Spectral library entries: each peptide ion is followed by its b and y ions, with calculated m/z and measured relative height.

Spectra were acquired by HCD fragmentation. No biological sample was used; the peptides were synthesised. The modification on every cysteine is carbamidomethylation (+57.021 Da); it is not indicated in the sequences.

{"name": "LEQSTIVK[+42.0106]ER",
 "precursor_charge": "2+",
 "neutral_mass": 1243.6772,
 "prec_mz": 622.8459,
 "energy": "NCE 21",
 "mz": [175.119, 243.134, 304.162, 371.193, 458.225, 474.267, 501.783, 559.272, 566.304, 573.336, 672.356, 686.420, 771.425, 787.467, 874.499, 941.530, 1002.558, 1070.573, 1131.600],
 "RelativeIntensity": [7, 43, 16, 35, 12, 45, 100, 14, 14, 89, 18, 50, 8, 33, 64, 5, 54, 3, 3],
 "ann": ["y1+", "b2+", "y2+", "b3+", "b4+", "y3+", "y8++", "b5+", "y9++", "y4+", "b6+", "y5+", "b7+", "y6+", "y7+", "b8+", "y8+", "b9+", "y9+"]}

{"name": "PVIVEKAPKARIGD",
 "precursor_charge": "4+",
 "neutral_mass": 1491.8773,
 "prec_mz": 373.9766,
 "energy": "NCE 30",
 "mz": [134.045, 191.066, 197.128, 304.150, 310.213, 330.195, 345.218, 369.231, 378.722, 395.231, 409.281, 414.240, 432.926, 453.954, 460.251, 465.949, 478.288, 531.289, 538.324, 542.809, 592.343, 648.885, 659.383, 737.456, 756.436, 827.473, 955.568],
 "RelativeIntensity": [21, 7, 98, 4, 78, 11, 7, 8, 77, 3, 19, 43, 9, 3, 20, 4, 28, 100, 6, 40, 85, 27, 25, 4, 88, 29, 5],
 "ann": ["y1+", "y2+", "b2+", "y3+", "b3+", "y6++", "b10+++", "b7++", "y7++", "y11+++", "b4+", "y8++", "y12+++", "b13+++", "y4+", "y13+++", "y9++", "y5+", "b5+", "y10++", "y11++", "y12++", "y6+", "b7+", "y7+", "y8+", "y9+"]}

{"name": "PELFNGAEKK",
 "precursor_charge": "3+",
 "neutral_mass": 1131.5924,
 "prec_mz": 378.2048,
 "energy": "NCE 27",
 "mz": [138.108, 147.113, 227.103, 238.147, 266.658, 275.208, 323.680, 340.187, 397.214, 404.250, 453.756, 475.287, 487.255, 493.751, 518.277, 532.309, 601.298, 646.352, 658.320, 793.420],
 "RelativeIntensity": [6, 27, 81, 12, 20, 38, 5, 100, 12, 29, 16, 26, 41, 2, 11, 70, 3, 29, 9, 24],
 "ann": ["y2++", "y1+", "b2+", "y4++", "y5++", "y2+", "y6++", "b3+", "y7++", "y3+", "y8++", "y4+", "b4+", "b9++", "y9++", "y5+", "b5+", "y6+", "b6+", "y7+"]}

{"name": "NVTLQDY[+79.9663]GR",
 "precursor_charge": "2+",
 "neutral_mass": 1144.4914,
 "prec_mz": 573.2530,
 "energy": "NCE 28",
 "mz": [175.119, 214.119, 232.140, 315.166, 359.631, 416.173, 466.697, 475.170, 590.197, 718.256, 831.340, 914.366, 932.387],
 "RelativeIntensity": [5, 23, 1, 10, 4, 5, 3, 9, 20, 13, 31, 5, 100],
 "ann": ["y1+", "b2+", "y2+", "b3+", "y5++", "y6++", "y7++", "y3+", "y4+", "y5+", "y6+", "b7+", "y7+"]}

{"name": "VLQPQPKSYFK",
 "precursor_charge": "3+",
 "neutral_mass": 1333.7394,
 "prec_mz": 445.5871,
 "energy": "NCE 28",
 "mz": [147.113, 213.160, 294.181, 341.218, 385.216, 449.245, 457.245, 497.771, 544.277, 561.801, 618.343, 672.372, 769.424, 897.483, 994.536],
 "RelativeIntensity": [19, 26, 11, 4, 9, 2, 4, 100, 19, 6, 13, 4, 70, 6, 35],
 "ann": ["y1+", "b2+", "y2+", "b3+", "y6++", "y7++", "y3+", "y8++", "y4+", "y9++", "y10++", "y5+", "y6+", "y7+", "y8+"]}

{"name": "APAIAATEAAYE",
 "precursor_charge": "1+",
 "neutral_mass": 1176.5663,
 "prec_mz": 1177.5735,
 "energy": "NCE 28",
 "mz": [169.097, 240.134, 311.124, 353.218, 382.161, 424.255, 453.198, 495.293, 582.241, 596.340, 725.383, 796.420, 825.362, 867.457, 1030.520],
 "RelativeIntensity": [21, 28, 8, 77, 2, 100, 4, 68, 2, 26, 78, 88, 3, 56, 11],
 "ann": ["b2+", "b3+", "y2+", "b4+", "y3+", "b5+", "y4+", "b6+", "y5+", "b7+", "b8+", "b9+", "y8+", "b10+", "b11+"]}

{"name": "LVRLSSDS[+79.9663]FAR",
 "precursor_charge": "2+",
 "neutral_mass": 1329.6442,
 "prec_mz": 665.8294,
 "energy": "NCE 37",
 "mz": [175.119, 213.160, 246.156, 369.261, 393.224, 425.161, 482.345, 569.377, 656.409, 771.436],
 "RelativeIntensity": [100, 24, 13, 36, 20, 11, 7, 7, 11, 56],
 "ann": ["y1+", "b2+", "y2+", "b3+", "y3+", "y7++", "b4+", "b5+", "b6+", "b7+"]}

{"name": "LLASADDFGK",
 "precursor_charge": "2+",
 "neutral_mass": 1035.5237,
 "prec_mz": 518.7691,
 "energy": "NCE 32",
 "mz": [147.113, 204.134, 227.175, 298.213, 351.203, 462.227, 466.230, 581.257, 652.294, 739.326, 810.363, 923.447],
 "RelativeIntensity": [2, 7, 46, 5, 19, 2, 10, 8, 11, 31, 100, 11],
 "ann": ["y1+", "y2+", "b2+", "b3+", "y3+", "y9++", "y4+", "y5+", "y6+", "y7+", "y8+", "y9+"]}

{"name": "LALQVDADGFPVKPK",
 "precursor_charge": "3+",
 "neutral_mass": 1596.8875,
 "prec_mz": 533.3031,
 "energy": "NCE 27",
 "mz": [147.113, 185.128, 244.166, 284.694, 298.213, 358.229, 372.261, 386.739, 426.271, 444.253, 471.329, 479.771, 525.340, 537.285, 568.382, 586.819, 640.366, 650.848, 707.390, 711.404, 715.450, 742.909, 772.472, 826.430, 883.452, 887.499, 958.536, 1030.520, 1073.563, 1172.631],
 "RelativeIntensity": [1, 48, 21, 50, 9, 4, 9, 5, 8, 2, 5, 7, 6, 17, 100, 52, 4, 40, 86, 2, 4, 48, 10, 2, 16, 7, 6, 2, 11, 11],
 "ann": ["y1+", "b2+", "y2+", "y5++", "b3+", "y6++", "y3+", "y7++", "b4+", "y8++", "y4+", "y9++", "b5+", "y10++", "y5+", "y11++", "b6+", "y12++", "y13++", "b7+", "y6+", "y14++", "y7+", "b8+", "b9+", "y8+", "y9+", "b10+", "y10+", "y11+"]}

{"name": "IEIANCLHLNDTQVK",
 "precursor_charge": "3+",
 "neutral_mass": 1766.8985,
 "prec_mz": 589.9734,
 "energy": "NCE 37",
 "mz": [147.113, 243.134, 246.181, 374.240, 475.287, 477.754, 534.296, 590.314, 614.311, 671.333, 697.840, 704.357, 706.851, 763.393, 817.441, 827.914, 954.500, 1067.584, 1227.615, 1341.658, 1412.695],
 "RelativeIntensity": [36, 100, 31, 6, 34, 17, 1, 12, 12, 20, 2, 36, 37, 20, 46, 4, 55, 17, 8, 5, 4],
 "ann": ["y1+", "b2+", "y2+", "y3+", "y4+", "y8++", "y9++", "y5+", "y10++", "y11++", "b12++", "y6+", "y12++", "y13++", "y7+", "y14++", "y8+", "y9+", "y10+", "y11+", "y12+"]}

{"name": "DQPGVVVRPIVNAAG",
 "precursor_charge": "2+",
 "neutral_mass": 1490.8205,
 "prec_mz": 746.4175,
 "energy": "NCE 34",
 "mz": [147.076, 218.114, 244.093, 332.156, 341.146, 398.167, 431.225, 497.235, 596.304, 624.875, 641.362, 695.372, 797.463, 851.473, 896.531, 995.600, 1061.610, 1094.668, 1151.690, 1160.679, 1248.742, 1274.722],
 "RelativeIntensity": [12, 6, 75, 3, 2, 11, 1, 6, 2, 5, 6, 1, 19, 7, 38, 72, 4, 13, 25, 7, 100, 3],
 "ann": ["y2+", "y3+", "b2+", "y4+", "b3+", "b4+", "y5+", "b5+", "b6+", "y13++", "y7+", "b7+", "y8+", "b8+", "y9+", "y10+", "b10+", "y11+", "y12+", "b11+", "y13+", "b12+"]}

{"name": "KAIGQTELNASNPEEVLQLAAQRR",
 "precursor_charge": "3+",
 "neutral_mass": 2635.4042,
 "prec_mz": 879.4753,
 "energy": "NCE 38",
 "mz": [175.119, 200.139, 265.662, 313.223, 331.220, 370.245, 421.751, 478.293, 498.303, 513.783, 527.828, 592.349, 599.351, 601.353, 656.870, 705.397, 714.437, 728.394, 762.418, 805.934, 841.453, 842.495, 898.474, 955.016, 955.521, 1019.537, 1054.648, 1070.061, 1134.091, 1153.603, 1162.601, 1183.691, 1219.143, 1227.633, 1254.662, 1409.786],
 "RelativeIntensity": [100, 42, 3, 43, 5, 12, 5, 8, 9, 5, 17, 22, 6, 12, 5, 88, 9, 11, 23, 38, 46, 14, 58, 80, 68, 40, 9, 58, 9, 5, 71, 8, 22, 9, 29, 6],
 "ann": ["y1+", "b2+", "y4++", "b3+", "y2+", "b4+", "y7++", "y8++", "b5+", "b10++", "y9++", "y10++", "b6+", "y5+", "y11++", "y12++", "y6+", "b7+", "y13++", "y14++", "y15++", "y7+", "y16++", "y17++", "b9+", "y18++", "y9+", "y19++", "y20++", "b22++", "y21++", "y10+", "y22++", "b12+", "y23++", "y12+"]}

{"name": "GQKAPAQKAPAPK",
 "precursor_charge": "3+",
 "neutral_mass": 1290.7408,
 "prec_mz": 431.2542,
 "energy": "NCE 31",
 "mz": [147.113, 186.087, 206.631, 241.640, 242.150, 244.166, 277.158, 306.197, 314.182, 315.203, 385.219, 405.235, 405.745, 412.255, 440.754, 454.272, 482.272, 483.293, 489.280, 489.790, 524.799, 553.309, 553.838, 573.325, 611.388, 617.867, 681.368, 739.446, 810.483, 880.500, 907.536],
 "RelativeIntensity": [30, 17, 7, 3, 4, 100, 3, 4, 5, 9, 19, 2, 5, 61, 8, 44, 6, 48, 6, 25, 12, 13, 23, 2, 26, 2, 8, 9, 6, 2, 8],
 "ann": ["y1+", "b2+", "y4++", "b5++", "y5++", "y2+", "b6++", "y6++", "b3+", "y3+", "b4+", "b8++", "y8++", "y4+", "b9++", "y9++", "b5+", "y5+", "b10++", "y10++", "b11++", "b6+", "y11++", "b12++", "y6+", "y12++", "b7+", "y7+", "y8+", "b9+", "y9+"]}